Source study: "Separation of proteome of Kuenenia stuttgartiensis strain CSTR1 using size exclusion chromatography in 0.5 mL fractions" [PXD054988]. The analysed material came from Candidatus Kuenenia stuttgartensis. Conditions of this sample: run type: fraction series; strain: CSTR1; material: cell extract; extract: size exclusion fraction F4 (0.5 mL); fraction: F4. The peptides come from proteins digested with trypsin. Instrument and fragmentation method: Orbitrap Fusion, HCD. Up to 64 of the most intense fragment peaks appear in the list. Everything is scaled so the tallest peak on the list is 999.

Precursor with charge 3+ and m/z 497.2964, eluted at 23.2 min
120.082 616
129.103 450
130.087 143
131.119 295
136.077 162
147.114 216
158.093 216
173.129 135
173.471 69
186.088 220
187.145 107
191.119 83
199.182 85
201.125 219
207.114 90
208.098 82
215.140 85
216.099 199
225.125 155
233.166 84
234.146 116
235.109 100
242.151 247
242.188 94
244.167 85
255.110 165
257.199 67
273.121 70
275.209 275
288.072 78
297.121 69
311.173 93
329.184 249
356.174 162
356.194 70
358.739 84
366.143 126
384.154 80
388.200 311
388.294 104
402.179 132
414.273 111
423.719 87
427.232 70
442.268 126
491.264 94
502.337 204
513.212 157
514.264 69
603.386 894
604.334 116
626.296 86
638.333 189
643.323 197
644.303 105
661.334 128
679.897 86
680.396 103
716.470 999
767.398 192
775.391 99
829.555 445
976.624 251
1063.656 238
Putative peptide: LQNASFIITNIKK (very strong)
Mass error: +0.6 ppm
Share of listed intensity explained: 70%
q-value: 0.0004
From protein: DNA topoisomerase 1 (topA, Q1PYZ6)
Protein positions: 242-254
Taxon: Kuenenia stuttgartiensis
Precursor neutral mass: 1488.867 Da
Assignments:
  120.082 F immonium
  129.103 y1-18
  130.087 y1-17
  147.114 y1
  158.093 internal NA-28
  186.088 internal NA
  187.145 internal IT-28
  207.114 internal SF-28
  215.140 internal IT
  216.099 internal TN
  225.125 b2-17
  235.109 internal SF
  242.151 b2
  242.188 internal IK
  255.110 internal NAS-18
  257.199 y2-18
  273.121 internal NAS
  275.209 y2
  311.173 internal ITN-18
  329.184 internal ITN
  356.194 b3
  358.739 y6^2+
  388.294 y3
  427.232 b4
  442.268 internal IITN
  502.337 y4
  514.264 b5
  603.386 y5
  643.323 b6-18
  644.303 b6-17
  661.334 b6
  679.897 y12-18^2+
  680.396 y12-17^2+
  716.470 y6
  829.555 y7
  976.624 y8
  1063.656 y9